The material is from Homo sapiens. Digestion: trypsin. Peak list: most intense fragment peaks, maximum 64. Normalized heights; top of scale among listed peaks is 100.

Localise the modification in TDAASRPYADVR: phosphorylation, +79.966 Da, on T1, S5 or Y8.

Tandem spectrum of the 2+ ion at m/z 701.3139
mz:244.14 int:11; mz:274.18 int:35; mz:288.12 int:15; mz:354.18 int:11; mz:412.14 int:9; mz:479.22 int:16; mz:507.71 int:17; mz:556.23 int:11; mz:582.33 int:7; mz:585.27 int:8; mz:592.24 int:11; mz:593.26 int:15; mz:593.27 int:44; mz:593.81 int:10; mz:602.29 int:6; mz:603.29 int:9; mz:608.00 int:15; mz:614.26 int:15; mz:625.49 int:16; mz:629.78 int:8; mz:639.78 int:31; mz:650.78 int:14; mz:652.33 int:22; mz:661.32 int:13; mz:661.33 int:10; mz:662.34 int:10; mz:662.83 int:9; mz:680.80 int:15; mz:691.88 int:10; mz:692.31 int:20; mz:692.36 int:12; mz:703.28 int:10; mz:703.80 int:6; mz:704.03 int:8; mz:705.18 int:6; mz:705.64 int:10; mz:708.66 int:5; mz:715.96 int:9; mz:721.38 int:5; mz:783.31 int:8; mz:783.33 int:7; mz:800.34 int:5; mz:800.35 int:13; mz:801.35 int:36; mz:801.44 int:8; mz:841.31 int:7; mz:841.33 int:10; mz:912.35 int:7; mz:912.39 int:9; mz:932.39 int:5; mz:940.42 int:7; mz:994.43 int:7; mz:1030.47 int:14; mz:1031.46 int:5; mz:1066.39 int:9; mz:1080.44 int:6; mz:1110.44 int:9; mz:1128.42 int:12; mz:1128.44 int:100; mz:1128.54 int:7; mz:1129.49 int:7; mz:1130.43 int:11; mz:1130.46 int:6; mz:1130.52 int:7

The ions b6 at 602.29, y5 at 703.28 and y6 at 800.34 fit Y8 and not S5. The modification must be on Y8, not on T1, to fit b3 at 288.12, y10++ at 593.27 and y11++ at 650.78. Y8 bears the modification, and the peptide is TDAASRPY[Phospho]ADVR.

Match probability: 99%
Peak annotations:
274.18  y2
288.12  b3
585.27  b6-NH3
593.27  y10++
602.29  b6
614.26  b11++
650.78  y11++
652.33  prec-H3PO4++
692.31  prec-H2O++
703.28  y5
783.31  y6-NH3
800.34  y6
1110.44  b10-H2O
1128.44  b10